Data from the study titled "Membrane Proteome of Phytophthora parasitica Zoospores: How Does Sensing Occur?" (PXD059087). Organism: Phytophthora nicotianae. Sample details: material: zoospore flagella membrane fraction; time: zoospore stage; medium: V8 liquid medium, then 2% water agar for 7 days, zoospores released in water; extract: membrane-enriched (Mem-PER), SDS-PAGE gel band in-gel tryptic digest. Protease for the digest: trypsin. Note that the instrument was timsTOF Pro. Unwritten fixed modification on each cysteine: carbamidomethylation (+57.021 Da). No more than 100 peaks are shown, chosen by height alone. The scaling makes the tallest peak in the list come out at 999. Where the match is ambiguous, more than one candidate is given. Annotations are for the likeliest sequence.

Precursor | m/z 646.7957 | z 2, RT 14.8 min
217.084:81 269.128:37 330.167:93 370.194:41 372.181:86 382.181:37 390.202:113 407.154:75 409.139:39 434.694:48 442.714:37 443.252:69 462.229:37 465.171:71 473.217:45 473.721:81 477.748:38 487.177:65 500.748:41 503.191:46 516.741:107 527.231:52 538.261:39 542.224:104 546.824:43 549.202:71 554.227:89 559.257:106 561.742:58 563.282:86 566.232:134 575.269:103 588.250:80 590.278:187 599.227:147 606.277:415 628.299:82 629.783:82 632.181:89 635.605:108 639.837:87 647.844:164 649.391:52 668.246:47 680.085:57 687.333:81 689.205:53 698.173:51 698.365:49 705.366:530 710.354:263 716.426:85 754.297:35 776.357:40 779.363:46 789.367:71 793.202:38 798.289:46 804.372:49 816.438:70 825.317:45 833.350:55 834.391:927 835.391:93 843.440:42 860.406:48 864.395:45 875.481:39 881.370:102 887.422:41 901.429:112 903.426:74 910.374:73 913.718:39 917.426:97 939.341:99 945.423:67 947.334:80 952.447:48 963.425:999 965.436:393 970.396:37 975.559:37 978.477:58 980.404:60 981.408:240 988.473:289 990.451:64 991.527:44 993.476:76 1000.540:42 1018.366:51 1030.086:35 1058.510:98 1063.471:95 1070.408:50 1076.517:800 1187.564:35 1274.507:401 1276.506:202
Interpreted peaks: 390.20 (y4), 606.28 (y6), 834.39 (y8), 963.43 (y9), 1076.52 (y10), 217.08 (b2), 330.17 (b3), 588.25 (b5), 687.33 (b6), 945.42 (y9-H2O), 473.22 (y9-H2O^2), 1058.51 (y10-H2O), 1187.56 (y11-H2O), 372.18 (int EIE), 835.39 (y8 M+1)
Possible sequences:
- SEIEEVTDGADK | confident, 99%
Formula: C52H85N13O25
Precursor mass error: -0.9 ppm
Cleavages seen: 6 of 11
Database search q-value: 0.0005
Observed mass: 1291.577 Da
Stretches of unproven order: S1-E2, T7-D8, G9-K12